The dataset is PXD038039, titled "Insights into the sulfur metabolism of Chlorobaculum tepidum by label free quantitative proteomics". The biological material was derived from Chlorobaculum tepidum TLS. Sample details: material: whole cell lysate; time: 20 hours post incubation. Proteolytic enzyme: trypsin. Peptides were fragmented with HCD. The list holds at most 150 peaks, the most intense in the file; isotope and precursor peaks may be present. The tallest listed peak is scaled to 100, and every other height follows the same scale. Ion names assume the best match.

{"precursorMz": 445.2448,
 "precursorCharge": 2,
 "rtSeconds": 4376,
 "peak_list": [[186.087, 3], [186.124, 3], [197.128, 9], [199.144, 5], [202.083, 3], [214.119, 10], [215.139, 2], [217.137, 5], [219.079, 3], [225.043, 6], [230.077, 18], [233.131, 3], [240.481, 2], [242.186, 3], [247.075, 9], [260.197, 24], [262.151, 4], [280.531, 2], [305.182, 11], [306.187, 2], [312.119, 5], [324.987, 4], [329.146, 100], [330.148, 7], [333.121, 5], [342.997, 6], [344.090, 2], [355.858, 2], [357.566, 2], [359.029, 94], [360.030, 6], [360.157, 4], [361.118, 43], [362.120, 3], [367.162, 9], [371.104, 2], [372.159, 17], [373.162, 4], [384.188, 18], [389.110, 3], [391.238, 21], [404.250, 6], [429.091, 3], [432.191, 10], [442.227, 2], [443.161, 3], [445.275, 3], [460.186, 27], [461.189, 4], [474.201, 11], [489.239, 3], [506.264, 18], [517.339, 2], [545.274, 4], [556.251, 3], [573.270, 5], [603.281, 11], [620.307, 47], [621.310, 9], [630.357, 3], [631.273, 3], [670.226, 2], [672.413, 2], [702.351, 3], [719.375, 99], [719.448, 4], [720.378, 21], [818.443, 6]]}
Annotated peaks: y(2) +IK 260.197 | y(3) +M 391.238 | y(4) +D 506.264 | y(5) +N 620.307 | y(6) +V 719.375 | y(7) +V 818.443 | y(4)-NH3 489.239 | y(5)-NH3 603.281 | y(6)-NH3 702.351 | a(3) 242.186 | int(VND) 329.146 | int(DMI) 360.157 | int(NDM) 361.118 | int(VNDM) 460.186 | int(NDMI) 474.201 | int(VND) isotope 330.148 | int(NDM) isotope 362.120 | int(VNDM) isotope 461.189 | y(5) isotope 621.310 | y(6) isotope 720.378
What it could be:
  AVVNDMIK: 99%
Modifications: none | Error: +1.3 ppm | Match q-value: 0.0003 | From protein: ATP synthase subunit b (atpF, Q8KGE9) | Protein's organism: Chlorobaculum tepidum | Stretches of unproven order: I7-K8